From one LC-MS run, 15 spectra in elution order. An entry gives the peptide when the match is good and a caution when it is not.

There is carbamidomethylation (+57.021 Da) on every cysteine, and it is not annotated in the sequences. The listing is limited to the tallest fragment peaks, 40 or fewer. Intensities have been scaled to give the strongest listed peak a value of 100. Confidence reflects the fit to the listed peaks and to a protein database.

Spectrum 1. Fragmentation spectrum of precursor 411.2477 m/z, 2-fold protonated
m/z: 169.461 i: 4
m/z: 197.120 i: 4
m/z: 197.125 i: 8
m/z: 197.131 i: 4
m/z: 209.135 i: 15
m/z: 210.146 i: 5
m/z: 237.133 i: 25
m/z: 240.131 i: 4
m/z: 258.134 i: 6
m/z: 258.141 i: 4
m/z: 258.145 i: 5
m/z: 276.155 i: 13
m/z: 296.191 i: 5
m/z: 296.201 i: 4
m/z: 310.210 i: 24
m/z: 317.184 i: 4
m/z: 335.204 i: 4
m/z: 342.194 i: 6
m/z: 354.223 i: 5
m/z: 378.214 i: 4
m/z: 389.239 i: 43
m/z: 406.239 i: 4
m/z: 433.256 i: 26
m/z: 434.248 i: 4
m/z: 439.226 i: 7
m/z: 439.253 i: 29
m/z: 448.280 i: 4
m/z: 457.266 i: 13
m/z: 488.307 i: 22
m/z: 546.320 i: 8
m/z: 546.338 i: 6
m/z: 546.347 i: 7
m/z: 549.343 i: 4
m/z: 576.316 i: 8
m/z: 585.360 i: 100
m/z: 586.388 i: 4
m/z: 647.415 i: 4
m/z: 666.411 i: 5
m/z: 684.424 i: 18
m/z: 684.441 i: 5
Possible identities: none found

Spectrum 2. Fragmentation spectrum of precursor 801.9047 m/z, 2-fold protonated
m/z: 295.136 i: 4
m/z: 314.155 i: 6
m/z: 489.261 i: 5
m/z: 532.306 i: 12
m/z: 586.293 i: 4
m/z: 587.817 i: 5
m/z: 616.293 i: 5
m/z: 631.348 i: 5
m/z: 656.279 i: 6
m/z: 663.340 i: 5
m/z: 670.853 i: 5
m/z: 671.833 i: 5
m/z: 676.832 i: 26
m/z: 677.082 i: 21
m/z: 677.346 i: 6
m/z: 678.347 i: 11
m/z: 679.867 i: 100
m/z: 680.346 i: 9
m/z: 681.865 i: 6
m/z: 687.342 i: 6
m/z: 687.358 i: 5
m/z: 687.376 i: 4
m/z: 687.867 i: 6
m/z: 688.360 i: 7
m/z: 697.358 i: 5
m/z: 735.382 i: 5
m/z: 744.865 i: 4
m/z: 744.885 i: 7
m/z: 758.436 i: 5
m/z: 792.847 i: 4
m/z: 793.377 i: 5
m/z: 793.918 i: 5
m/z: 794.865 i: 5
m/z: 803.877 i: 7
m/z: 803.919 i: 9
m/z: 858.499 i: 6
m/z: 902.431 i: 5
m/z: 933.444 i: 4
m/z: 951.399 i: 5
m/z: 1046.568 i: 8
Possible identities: unknown

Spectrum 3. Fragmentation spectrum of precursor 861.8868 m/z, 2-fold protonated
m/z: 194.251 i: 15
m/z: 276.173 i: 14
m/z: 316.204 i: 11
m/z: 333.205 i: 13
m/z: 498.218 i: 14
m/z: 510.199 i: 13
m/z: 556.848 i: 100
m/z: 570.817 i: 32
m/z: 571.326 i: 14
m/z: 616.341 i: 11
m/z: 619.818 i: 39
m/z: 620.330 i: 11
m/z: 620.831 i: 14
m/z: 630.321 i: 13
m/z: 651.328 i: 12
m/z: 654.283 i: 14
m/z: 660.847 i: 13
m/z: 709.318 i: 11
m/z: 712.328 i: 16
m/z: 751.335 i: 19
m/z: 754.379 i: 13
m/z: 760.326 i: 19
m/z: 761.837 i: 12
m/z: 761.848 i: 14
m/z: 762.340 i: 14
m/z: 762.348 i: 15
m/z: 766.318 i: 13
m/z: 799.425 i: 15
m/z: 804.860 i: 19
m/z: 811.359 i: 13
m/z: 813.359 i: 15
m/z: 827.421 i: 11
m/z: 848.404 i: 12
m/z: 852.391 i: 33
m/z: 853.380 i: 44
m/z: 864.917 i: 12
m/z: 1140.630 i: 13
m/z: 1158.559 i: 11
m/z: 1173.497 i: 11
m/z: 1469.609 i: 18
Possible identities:
  ISHCEN(deam)VEFASDVSK: 40%
  ISHCENVEFASDVSK as its M+1 isotope: 10%
The 1 Da shift has two readings: isotope or deamidation.
Ions assigned for the first candidate: [(498.218, "b4"), (761.837, "y13²⁺"), (762.340, "y13²⁺ isotope"), (853.380, "precursor-NH3²⁺")]

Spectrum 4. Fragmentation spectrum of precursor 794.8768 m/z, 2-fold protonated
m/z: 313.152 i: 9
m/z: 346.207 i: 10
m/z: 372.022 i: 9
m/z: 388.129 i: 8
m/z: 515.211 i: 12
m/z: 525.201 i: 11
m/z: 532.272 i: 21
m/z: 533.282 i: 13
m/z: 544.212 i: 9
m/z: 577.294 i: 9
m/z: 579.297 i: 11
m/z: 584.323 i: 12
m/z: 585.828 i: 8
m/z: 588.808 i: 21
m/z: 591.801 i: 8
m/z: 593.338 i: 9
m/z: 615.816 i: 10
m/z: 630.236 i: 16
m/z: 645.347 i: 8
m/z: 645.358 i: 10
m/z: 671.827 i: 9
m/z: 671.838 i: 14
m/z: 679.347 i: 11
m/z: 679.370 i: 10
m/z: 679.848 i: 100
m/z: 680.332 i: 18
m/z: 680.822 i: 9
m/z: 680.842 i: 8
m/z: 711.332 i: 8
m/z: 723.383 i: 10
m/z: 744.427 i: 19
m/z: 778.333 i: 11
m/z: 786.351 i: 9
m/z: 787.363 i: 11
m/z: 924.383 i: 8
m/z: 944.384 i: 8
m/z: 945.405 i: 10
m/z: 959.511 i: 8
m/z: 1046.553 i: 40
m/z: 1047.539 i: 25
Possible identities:
  DDPSQSTNVLGEAQK: 75%
Ions assigned: [(313.152, "int(PSQ)"), (346.207, "y3"), (525.201, "b5-H2O"), (532.272, "y5"), (579.297, "y11-NH3²⁺"), (630.236, "b6"), (645.358, "y6"), (679.848, "y13²⁺"), (744.427, "y7"), (786.351, "precursor-NH3²⁺"), (944.384, "b9"), (959.511, "y9"), (1046.553, "y10")]

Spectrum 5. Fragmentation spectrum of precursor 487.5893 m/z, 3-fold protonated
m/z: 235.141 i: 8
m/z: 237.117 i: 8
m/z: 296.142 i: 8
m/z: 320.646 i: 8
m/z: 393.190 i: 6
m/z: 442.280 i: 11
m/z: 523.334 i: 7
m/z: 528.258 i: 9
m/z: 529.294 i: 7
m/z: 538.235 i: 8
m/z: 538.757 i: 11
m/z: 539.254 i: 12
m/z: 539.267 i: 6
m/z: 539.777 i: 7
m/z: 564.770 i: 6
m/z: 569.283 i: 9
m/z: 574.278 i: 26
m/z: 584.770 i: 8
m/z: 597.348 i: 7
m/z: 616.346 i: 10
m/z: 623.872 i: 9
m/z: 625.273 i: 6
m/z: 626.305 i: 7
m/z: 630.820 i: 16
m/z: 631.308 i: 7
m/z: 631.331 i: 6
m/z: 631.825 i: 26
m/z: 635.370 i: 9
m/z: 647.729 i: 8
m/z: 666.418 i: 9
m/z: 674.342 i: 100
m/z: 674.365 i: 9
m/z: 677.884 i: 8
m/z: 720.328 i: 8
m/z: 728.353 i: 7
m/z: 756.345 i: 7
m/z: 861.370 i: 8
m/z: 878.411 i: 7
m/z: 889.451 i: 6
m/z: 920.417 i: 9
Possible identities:
  YHNIPMYVVAPR as its M+1 isotope: 50%
Ions assigned: [(442.280, "y4"), (528.258, "b4"), (728.353, "a6"), (756.345, "b6")]

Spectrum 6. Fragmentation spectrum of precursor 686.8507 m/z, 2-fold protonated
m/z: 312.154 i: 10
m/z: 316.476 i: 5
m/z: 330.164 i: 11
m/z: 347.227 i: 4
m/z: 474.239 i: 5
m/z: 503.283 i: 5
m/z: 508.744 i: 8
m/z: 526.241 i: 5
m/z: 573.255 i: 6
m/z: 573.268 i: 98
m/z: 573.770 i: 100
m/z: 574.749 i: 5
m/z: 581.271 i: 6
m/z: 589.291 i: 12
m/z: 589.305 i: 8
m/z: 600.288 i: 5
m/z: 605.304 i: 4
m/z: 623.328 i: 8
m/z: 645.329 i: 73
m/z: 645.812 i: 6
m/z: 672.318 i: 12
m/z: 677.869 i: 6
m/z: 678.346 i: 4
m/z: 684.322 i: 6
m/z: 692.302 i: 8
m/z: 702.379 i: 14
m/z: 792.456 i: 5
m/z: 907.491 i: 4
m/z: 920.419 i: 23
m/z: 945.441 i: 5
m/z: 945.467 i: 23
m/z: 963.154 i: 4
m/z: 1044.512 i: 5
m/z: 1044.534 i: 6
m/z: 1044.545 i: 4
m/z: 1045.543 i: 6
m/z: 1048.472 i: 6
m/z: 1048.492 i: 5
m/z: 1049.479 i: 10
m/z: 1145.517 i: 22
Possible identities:
  IIPQDIEEQMR as its M+1 isotope: 80%
Ions assigned: [(573.268, "y9²⁺"), (573.770, "y9²⁺ isotope"), (692.302, "y5"), (920.419, "y7"), (1048.472, "y8"), (1049.479, "y8 isotope"), (1145.517, "y9")]

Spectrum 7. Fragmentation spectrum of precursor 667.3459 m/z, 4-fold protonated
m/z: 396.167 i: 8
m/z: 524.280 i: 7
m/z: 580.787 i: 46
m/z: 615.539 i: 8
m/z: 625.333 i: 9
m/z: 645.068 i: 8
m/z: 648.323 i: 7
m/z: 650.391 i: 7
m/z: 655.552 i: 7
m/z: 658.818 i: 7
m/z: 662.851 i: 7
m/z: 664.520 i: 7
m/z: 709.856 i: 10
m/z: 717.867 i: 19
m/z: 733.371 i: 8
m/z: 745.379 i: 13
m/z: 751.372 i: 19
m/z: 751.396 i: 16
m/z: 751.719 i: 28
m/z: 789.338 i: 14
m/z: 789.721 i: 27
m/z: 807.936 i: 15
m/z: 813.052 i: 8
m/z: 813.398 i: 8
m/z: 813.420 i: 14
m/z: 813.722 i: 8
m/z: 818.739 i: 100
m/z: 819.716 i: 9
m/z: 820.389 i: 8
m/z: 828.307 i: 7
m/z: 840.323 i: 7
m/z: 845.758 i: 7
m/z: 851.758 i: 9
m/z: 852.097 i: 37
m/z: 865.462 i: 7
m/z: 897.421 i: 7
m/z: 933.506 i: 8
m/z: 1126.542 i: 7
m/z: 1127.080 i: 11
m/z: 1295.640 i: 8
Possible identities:
  LVSNGTDNHLILIDMRPDGLTGEGK as its M+1 isotope: 20%
  LVSN(deam)GTDNHLILIDMRPDGLTGEGK: 20%
  LVSNGTDN(deam)HLILIDMRPDGLTGEGK: 5%
Ions assigned for the first candidate: [(580.787, "y11²⁺"), (662.851, "precursor-NH3⁴⁺"), (751.372, "y21³⁺"), (751.396, "y14²⁺"), (807.936, "y15²⁺")]

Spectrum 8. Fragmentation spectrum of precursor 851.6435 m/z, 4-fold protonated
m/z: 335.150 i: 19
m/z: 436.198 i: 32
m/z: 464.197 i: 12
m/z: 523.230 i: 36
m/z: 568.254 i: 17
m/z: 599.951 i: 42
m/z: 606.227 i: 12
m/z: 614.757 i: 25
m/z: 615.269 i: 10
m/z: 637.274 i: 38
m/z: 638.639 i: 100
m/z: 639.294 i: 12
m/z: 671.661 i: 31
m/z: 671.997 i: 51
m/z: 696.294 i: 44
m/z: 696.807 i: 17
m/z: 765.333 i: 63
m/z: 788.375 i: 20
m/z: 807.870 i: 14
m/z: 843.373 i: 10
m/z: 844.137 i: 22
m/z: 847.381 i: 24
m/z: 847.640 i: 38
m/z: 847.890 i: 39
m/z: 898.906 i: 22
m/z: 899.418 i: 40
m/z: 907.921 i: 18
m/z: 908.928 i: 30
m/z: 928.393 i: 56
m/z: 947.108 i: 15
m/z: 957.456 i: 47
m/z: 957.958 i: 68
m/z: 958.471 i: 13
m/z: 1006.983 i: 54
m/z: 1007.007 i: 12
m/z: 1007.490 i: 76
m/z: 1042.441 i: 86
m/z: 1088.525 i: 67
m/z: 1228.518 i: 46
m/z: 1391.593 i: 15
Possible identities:
  FLTAHHCGMGTASTAASIVVYWNYQNSTCR: 90%
Ions assigned: [(335.150, "y2"), (436.198, "y3"), (464.197, "int(YWN)"), (523.230, "y4"), (614.757, "y9²⁺"), (637.274, "y5"), (638.639, "b19³⁺"), (671.661, "b20³⁺"), (671.997, "b20³⁺ isotope"), (696.294, "y10²⁺"), (765.333, "y6"), (807.870, "b16²⁺"), (847.381, "precursor-NH3⁴⁺"), (898.906, "b18-H2O²⁺"), (907.921, "b18²⁺"), (928.393, "y7"), (957.456, "b19²⁺"), (957.958, "b19²⁺ isotope"), (1006.983, "b20²⁺"), (1007.490, "b20²⁺ isotope"), (1042.441, "y8"), (1088.525, "b21²⁺"), (1228.518, "y9"), (1391.593, "y10")]

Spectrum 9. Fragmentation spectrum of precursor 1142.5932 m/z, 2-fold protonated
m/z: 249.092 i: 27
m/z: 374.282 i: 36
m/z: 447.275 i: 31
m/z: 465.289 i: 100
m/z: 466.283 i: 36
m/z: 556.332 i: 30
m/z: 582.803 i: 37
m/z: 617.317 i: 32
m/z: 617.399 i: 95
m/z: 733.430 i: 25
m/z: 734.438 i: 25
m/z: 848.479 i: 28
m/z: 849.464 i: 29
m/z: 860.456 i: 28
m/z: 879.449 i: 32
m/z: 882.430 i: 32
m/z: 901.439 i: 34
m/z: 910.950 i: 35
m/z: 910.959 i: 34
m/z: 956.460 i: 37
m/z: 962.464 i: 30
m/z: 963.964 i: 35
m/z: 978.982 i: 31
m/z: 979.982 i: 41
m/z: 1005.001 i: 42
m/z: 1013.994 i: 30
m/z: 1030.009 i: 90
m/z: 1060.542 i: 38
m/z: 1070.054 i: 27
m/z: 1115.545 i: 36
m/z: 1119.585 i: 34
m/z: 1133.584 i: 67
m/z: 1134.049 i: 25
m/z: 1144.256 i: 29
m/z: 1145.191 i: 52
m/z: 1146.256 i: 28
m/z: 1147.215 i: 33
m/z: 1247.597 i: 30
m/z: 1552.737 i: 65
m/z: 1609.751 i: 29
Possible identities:
  IITHPNFN(deam)GNTLDNDIMLIK: 20%
  IITHPNFNGNTLDN(deam)DIMLIK: 15%
  IITHPN(deam)FNGNTLDNDIMLIK: 10%
  IITHPNFNGN(deam)TLDNDIMLIK: 5%
The site of the modification is ambiguous.
Ions assigned for the first candidate: [(447.275, "b4-H2O"), (465.289, "b4"), (617.399, "y5"), (882.430, "b16-NH3²⁺"), (901.439, "y16-H2O²⁺"), (956.460, "b17²⁺"), (978.982, "y17²⁺"), (1060.542, "b19-H2O²⁺"), (1133.584, "precursor-H2O²⁺"), (1552.737, "b14")]

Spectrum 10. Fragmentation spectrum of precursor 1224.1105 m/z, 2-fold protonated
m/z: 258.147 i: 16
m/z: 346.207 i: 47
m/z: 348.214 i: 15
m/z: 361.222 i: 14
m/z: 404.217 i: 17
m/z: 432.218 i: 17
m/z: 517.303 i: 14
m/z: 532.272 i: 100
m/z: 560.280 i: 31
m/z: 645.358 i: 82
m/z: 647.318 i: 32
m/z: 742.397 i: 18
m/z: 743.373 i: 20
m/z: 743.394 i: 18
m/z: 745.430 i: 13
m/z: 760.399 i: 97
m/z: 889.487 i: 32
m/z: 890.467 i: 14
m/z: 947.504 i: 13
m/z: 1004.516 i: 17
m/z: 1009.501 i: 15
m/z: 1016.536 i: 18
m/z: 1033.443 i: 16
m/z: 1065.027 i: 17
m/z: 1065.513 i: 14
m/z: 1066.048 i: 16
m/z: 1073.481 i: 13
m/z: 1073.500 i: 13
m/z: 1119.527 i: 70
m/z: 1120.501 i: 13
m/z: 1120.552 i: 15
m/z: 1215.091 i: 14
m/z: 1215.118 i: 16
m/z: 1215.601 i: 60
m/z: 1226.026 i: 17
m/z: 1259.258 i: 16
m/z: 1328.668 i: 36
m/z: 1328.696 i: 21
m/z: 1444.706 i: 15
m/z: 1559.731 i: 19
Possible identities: no confident match

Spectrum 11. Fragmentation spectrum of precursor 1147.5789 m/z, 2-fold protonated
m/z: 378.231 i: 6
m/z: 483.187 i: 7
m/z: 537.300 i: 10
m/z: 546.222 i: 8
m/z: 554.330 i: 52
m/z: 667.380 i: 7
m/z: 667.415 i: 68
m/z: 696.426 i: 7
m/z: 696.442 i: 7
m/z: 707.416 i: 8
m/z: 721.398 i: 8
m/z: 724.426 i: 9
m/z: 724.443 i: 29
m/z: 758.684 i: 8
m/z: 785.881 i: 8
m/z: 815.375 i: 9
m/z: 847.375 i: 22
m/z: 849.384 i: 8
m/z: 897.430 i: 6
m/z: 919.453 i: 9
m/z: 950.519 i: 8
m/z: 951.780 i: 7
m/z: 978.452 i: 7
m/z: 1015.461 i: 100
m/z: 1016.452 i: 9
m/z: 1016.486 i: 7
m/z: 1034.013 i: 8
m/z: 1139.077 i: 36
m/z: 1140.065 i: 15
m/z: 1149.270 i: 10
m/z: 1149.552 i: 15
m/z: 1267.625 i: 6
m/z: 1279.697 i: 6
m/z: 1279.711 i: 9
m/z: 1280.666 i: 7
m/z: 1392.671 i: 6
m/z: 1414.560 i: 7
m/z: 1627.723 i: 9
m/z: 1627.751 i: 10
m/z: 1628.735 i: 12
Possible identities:
  NIINVIGPETDIPAPDMNTGGR: 90%
Ions assigned: [(537.300, "b5-NH3"), (554.330, "b5"), (667.415, "b6"), (696.442, "a7"), (707.416, "b7-NH3"), (724.443, "b7"), (847.375, "y8"), (950.519, "b9"), (1015.461, "y10"), (1034.013, "y20²⁺"), (1139.077, "precursor-NH3²⁺"), (1279.697, "b12"), (1627.751, "y16")]

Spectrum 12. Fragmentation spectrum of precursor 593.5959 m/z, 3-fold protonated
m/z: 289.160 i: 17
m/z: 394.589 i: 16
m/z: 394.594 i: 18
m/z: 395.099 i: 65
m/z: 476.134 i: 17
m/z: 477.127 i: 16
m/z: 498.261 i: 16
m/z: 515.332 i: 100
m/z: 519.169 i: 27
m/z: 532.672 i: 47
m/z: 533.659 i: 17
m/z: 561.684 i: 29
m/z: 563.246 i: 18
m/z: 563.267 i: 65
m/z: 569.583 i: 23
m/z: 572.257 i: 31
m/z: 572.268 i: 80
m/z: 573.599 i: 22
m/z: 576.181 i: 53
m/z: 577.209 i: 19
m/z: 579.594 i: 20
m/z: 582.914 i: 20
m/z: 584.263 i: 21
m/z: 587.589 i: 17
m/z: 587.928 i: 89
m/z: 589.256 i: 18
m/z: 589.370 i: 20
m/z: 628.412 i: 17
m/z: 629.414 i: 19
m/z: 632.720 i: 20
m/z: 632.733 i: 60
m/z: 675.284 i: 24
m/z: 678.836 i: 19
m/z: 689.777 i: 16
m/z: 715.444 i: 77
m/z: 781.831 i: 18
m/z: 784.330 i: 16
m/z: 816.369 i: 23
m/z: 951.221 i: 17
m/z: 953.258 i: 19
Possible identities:
  M(ox)PCTEDYLSLILNR with a calcium ion in place of two protons (+37.947 Da); the site is not settled: 40%
Ions assigned: [(289.160, "y2"), (515.332, "y4"), (587.589, "precursor-H2O³⁺"), (587.928, "precursor-NH3³⁺"), (628.412, "y5"), (678.836, "y11-H2O²⁺"), (715.444, "y6"), (816.369, "y13²⁺")]

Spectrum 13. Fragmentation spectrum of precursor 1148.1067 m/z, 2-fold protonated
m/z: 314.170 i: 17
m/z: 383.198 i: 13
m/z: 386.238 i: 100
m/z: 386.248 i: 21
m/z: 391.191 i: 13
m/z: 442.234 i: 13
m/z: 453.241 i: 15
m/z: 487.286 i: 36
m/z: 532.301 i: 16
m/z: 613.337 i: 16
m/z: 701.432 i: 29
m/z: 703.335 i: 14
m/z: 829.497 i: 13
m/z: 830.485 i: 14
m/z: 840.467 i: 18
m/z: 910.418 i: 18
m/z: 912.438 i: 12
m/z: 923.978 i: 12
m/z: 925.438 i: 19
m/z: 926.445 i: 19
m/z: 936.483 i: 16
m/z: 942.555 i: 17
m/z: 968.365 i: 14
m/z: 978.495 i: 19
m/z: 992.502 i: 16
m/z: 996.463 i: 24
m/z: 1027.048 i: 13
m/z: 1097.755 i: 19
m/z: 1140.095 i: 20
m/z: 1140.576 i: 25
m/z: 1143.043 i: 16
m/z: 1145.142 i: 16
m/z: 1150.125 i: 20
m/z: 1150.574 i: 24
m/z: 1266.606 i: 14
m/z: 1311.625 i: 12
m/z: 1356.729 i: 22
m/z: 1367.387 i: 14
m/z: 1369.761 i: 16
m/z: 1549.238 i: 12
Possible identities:
  IEVQYEYAQDLIQLTTPAAK as its M+1 isotope: 90%
Ions assigned: [(386.238, "y4"), (487.286, "y5"), (942.555, "y9"), (996.463, "b8"), (1369.761, "y13")]

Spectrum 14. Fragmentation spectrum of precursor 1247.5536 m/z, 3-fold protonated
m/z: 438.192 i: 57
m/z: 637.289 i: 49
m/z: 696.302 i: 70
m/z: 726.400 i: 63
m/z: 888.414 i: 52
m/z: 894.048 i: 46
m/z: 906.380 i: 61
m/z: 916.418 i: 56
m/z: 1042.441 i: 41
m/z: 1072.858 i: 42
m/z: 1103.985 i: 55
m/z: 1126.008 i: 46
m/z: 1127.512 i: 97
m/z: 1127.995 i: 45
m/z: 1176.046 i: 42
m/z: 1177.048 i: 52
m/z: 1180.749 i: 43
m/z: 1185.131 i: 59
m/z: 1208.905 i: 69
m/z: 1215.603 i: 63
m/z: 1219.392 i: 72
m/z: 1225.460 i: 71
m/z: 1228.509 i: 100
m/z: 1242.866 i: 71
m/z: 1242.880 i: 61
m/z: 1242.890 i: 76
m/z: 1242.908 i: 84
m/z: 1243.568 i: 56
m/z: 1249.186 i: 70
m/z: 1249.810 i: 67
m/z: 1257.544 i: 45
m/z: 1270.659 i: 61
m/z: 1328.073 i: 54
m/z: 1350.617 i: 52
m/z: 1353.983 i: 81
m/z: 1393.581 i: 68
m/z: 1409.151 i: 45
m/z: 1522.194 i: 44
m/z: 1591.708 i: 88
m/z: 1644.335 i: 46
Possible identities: no peptide assigned

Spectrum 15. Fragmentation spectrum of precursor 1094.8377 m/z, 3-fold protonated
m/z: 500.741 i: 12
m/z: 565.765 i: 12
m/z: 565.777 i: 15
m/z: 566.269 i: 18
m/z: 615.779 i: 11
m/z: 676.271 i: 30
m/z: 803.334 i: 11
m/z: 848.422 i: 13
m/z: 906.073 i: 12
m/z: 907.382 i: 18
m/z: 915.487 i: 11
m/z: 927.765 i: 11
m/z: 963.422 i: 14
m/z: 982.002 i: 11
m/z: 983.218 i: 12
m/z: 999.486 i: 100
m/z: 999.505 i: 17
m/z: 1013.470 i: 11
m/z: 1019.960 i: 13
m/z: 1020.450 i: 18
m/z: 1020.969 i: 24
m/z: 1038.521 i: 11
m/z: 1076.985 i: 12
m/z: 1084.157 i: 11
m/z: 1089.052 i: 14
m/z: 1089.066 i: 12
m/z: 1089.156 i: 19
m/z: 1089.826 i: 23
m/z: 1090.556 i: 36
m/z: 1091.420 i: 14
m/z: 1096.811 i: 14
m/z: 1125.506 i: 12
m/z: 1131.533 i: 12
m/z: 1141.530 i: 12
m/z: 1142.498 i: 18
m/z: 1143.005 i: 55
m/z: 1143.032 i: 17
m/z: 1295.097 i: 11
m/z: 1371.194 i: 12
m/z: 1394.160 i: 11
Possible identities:
  ILNKQQDDFGKSVTDCTSNFCLFQSN(deam)SK: 15%
  ILN(deam)KQQDDFGKSVTDCTSNFCLFQSNSK: 15%
  ILNKQQDDFGKSVTDCTSN(deam)FCLFQSNSK: 10%
Ions assigned for the first candidate: [(566.269, "y9²⁺"), (1089.156, "precursor-NH3³⁺"), (1131.533, "y9"), (1141.530, "b20-NH3²⁺")]

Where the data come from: organism=Candidatus Lokiarchaeum ossiferum. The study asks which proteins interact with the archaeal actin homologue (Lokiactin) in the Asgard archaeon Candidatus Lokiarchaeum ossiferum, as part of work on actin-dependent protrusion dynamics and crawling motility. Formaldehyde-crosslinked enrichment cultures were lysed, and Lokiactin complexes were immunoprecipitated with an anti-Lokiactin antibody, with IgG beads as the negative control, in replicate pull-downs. Enzymatic digestion was performed using trypsin. Measurements were performed with timsTOF HT as the instrument.